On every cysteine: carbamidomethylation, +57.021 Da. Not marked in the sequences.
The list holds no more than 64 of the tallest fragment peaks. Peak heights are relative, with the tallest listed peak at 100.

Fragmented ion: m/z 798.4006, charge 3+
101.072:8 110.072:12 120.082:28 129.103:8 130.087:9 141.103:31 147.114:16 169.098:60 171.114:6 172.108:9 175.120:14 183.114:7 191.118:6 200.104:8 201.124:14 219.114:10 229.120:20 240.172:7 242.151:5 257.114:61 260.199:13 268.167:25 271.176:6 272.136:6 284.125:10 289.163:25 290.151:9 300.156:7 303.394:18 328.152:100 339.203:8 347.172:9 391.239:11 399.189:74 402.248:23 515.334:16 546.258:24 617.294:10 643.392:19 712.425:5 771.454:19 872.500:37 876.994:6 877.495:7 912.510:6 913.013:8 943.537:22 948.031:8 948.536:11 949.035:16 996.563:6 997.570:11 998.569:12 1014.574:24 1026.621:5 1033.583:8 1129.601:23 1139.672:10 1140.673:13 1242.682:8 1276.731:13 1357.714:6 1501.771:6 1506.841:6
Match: (fo)-EVAAFAQFGSDLDAATQQLLNR [0.90]
Modified residues: formylation on the N-terminus
Elemental formula: C104H161N29O36
Theoretical neutral mass: 2392.1659 Da
Mass error: +5.9 ppm
Matched intensity: 62%
Bond coverage: 18 of 21
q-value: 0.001
Protein match: ATP synthase subunit alpha, mitochondrial (blw, P35381)
Residues: 441-462
Neutral mass: 2392.180 Da
Order not shown by the fragments: E1-V2, Q7-F8, G9-S10
Fragment annotation:
m/z 175.120: y1+ +R
m/z 289.163: y2+ +N
m/z 402.248: y3+ +L
m/z 515.334: y4+ +L
m/z 643.392: y5+ +Q
m/z 771.454: y6+ +Q
m/z 872.500: y7+ +T
m/z 943.537: y8+ +A
m/z 1014.574: y9+ +A
m/z 1129.601: y10+ +D
m/z 1242.682: y11+ +L
m/z 1357.714: y12+ +D
m/z 1501.771: y14+ +GS
m/z 257.114: b2+ +(fo)-EV
m/z 328.152: b3+ +A
m/z 399.189: b4+ +A
m/z 546.258: b5+ +F
m/z 617.294: b6+ +A
m/z 272.136: y2-NH3+
m/z 996.563: y9-H2O+
m/z 229.120: a2+
m/z 300.156: a3+
m/z 171.114: internal-VA
m/z 172.108: internal-AQ-CO
m/z 191.118: internal-AF-CO
m/z 200.104: internal-AQ
m/z 219.114: internal-AF
m/z 242.151: internal-QL
m/z 290.151: internal-AAF
m/z 347.172: internal-FAQ
m/z 101.072: imm(Q)
m/z 120.082: imm(F)

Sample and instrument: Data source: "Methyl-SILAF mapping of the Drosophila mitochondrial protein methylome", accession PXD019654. The sample material stems from Drosophila melanogaster. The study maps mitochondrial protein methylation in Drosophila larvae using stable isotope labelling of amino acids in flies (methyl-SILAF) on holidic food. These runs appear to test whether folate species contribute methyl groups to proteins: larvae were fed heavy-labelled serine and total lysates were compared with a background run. Protein digestion was performed with trypsin. Peptides were fragmented with HCD.